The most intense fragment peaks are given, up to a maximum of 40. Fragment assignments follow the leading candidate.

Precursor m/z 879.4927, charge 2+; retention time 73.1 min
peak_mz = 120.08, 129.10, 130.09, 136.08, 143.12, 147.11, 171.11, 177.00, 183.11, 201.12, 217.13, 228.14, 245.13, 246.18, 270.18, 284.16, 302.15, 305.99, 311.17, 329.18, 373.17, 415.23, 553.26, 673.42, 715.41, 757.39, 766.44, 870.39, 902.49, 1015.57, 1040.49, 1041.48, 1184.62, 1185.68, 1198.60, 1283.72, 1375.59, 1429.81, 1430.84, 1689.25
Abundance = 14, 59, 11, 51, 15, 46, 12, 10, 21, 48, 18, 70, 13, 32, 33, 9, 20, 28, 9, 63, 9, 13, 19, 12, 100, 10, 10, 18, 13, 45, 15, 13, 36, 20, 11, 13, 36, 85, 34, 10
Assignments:
Imm-F 120.08
y1-H2O 129.10
y1-NH3 130.09
internal AV-CO 143.12
y1 147.11
internal AV 171.11
internal VT-H2O 183.11
internal VT 201.12
internal PF-CO 217.13
b3 228.14
internal PF 245.13
y2 246.18
internal AVV 270.18
internal PFG 302.15
b4-H2O 311.17
b4 329.18
internal DKE 373.17
internal PFGI 415.23
y6 673.42
y13 2+ 715.41
y8 902.49
y9 1015.57
y11 1185.68
y13 1429.81
Candidate: GAVTPFGILNDKEAVVK - very high
Mods: none
Bonds covered: 8 of 16
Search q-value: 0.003
From protein: Oligonucleotide binding regulator (CD630_18930, Q187K6)
Location: 100-116
Species: Clostridioides difficile
Stretches of unproven order: G1-V3, P5-F6, G7-I8, N10-D11, K12-V15

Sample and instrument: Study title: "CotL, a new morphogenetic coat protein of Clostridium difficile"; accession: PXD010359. Sample source (organism): Clostridioides difficile 630. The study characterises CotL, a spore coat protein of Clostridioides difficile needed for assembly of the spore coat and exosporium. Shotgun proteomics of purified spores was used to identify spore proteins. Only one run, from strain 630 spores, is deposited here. Conditions of this sample: strain: 630; material: spores; extract: total spore proteins, urea 8 M. Peptides were produced with trypsin as the protease. MS2 spectra: HCD, acquired on Q Exactive HF.